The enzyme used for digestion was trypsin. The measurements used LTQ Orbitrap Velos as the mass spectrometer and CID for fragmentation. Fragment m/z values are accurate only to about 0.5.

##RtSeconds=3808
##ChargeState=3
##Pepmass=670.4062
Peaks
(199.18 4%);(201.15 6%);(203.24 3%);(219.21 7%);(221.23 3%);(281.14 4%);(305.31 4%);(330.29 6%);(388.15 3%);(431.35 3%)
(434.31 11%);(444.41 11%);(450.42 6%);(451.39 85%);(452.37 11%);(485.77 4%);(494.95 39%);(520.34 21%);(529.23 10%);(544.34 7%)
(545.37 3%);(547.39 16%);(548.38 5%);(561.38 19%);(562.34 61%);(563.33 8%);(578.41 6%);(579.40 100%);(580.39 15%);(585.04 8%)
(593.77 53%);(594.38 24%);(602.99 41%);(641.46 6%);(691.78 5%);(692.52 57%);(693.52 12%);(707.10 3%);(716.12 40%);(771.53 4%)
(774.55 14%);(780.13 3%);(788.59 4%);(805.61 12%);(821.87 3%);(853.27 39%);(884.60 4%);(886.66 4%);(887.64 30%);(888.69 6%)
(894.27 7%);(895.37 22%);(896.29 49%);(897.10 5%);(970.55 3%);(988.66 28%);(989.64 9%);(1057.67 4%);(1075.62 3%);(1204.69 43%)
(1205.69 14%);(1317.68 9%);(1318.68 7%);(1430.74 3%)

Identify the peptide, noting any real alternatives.
* [iTRAQ8plex]-EILNLTSELLQK[iTRAQ8plex], confident, 99%

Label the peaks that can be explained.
{"434.31": "b1", "444.41": "b5²⁺", "451.39": "y1", "452.37": "y1+i", "494.95": "b6²⁺", "547.39": "b2", "548.38": "b2+i", "561.38": "y2-H2O", "579.40": "y2", "580.39": "y2+i", "593.77": "b8-H2O²⁺", "602.99": "b8²⁺", "692.52": "y3", "693.52": "y3+i", "707.10": "b10-H2O²⁺", "716.12": "b10²⁺", "774.55": "b4", "805.61": "y4", "887.64": "b5", "888.69": "b5+i", "970.55": "b6-H2O", "988.66": "b6", "989.64": "b6+i", "1057.67": "b7-H2O", "1075.62": "b7", "1204.69": "b8", "1205.69": "b8+i", "1317.68": "b9", "1318.68": "b9+i"}